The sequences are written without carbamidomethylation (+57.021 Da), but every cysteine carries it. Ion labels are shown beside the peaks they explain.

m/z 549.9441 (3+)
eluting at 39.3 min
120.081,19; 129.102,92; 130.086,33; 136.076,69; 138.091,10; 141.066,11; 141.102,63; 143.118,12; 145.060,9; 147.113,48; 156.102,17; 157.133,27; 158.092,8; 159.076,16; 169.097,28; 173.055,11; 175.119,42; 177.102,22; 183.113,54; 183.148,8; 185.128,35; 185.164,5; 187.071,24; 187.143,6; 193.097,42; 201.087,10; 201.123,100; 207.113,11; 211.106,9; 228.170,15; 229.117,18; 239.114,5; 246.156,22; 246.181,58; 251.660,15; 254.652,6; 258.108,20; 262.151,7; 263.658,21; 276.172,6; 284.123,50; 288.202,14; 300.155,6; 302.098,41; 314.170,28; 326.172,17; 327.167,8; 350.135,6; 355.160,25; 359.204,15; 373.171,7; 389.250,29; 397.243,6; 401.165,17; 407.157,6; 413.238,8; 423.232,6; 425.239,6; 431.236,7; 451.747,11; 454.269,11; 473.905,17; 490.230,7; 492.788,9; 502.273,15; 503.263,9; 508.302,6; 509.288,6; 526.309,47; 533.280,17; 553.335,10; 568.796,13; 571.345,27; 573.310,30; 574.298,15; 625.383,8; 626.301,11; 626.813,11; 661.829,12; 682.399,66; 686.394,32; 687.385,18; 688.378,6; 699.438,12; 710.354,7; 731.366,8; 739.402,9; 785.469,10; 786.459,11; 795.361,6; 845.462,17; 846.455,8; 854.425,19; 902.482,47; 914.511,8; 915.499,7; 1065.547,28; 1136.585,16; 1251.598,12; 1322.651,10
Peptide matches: none found
Observed mass: 1646.810 Da

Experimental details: Taxonomy: Escherichia coli. The protein sample was treated with trypsin for digestion. For these measurements the instrument was Q Exactive and fragmentation was done by HCD.